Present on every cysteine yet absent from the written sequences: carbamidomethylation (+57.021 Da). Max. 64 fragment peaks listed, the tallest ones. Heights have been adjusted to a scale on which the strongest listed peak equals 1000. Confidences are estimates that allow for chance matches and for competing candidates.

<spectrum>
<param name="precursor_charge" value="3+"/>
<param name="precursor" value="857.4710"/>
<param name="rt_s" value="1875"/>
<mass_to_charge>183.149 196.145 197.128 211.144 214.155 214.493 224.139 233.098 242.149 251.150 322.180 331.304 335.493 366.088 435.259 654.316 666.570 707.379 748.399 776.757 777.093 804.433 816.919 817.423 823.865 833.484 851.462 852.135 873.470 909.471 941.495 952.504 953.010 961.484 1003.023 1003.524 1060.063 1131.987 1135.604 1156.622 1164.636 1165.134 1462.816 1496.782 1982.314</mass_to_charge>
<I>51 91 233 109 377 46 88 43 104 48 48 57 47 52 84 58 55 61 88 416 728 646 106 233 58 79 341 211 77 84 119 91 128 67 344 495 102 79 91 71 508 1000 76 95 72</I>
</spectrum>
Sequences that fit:
  QLPLLTSALHGLQQQHPAFSGVAR as its M+1 isotope [more likely than not, 80%]
  anything else [less likely, 20%]
Neutral mass: 2569.391 Da (M+1 peak)
What each peak is: a2 at 214.16, b2-H2O at 224.14, b2 at 242.15, b3-NH3 at 322.18, b4-NH3 at 435.26, y7 at 707.38, y14^2 at 748.40, y22^3 at 776.76, y22^3 isotope at 777.09, y8 at 804.43, y15^2 at 816.92, y15^2 isotope at 817.42, precursor-NH3^3 at 851.46, y16^2 at 873.47, y9 at 941.50, y18^2 at 952.50, y18^2 isotope at 953.01, y19^2 at 1003.02, y19^2 isotope at 1003.52, y22^2 at 1164.64, y22^2 isotope at 1165.13

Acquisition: Sample: Homo sapiens. Sample details: run type: fraction series; strain: MHCC97H; material: cells; health: hepatocellular carcinoma; method: Q Exactive, data-dependent LC-MS/MS; fraction: fraction 22. Precursor fragmentation: HCD.